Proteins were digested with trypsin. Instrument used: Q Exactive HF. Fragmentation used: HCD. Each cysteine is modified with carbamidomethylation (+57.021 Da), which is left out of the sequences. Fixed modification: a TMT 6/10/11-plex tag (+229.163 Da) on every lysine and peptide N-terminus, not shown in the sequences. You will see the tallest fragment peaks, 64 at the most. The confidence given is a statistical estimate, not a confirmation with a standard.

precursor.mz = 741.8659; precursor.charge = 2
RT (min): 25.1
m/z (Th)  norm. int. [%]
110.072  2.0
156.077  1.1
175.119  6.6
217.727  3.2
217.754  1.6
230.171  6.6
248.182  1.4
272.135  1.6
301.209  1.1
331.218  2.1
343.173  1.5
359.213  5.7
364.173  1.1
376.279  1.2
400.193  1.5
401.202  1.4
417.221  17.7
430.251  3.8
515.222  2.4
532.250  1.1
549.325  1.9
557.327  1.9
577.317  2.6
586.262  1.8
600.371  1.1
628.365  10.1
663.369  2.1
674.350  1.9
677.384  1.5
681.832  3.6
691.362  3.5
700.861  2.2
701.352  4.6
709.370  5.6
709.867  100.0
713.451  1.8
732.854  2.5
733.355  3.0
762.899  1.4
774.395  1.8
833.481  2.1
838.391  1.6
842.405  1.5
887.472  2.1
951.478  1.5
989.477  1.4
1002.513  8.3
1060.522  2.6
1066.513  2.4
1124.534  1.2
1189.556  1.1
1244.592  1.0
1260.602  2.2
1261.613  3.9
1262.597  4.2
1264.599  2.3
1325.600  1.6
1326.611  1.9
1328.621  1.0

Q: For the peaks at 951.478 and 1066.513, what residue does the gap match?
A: Observed 115.035, residue mass 115.027, matched to aspartate (D).

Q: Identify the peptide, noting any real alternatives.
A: {"EAFNM[Oxidation]IDQNR": "99%"}

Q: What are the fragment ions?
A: 175.119 -> y1 +R, 417.221 -> y3 +QN, 532.250 -> y4 +D, 1124.534 -> y9, 359.213 -> b1 +E, 430.251 -> b2 +A, 577.317 -> b3 +F, 691.362 -> b4 +N, 838.391 -> b5 +M[Oxidation], 951.478 -> b6 +I, 1066.513 -> b7 +D, 272.135 -> y2-NH3, 400.193 -> y3-NH3, 515.222 -> y4-NH3, 989.477 -> y8-CH4SO, 1060.522 -> y9-CH4SO, 774.395 -> b5-CH4SO, 1002.513 -> b7-CH4SO, 331.218 -> a1, 549.325 -> a3, 663.369 -> a4, 709.867 -> precursor-CH4SO^2, 732.854 -> precursor-H2O^2, 733.355 -> precursor-NH3^2, 230.171 -> whole tag

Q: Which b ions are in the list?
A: b1, b2, b3, b4, b5, b6 and b7.

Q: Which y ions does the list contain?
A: y1, y3, y4 and y9.

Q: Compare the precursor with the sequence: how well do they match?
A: Theory gives m/z 741.8641; the error is then +2.5 ppm.

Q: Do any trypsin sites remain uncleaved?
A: It has none.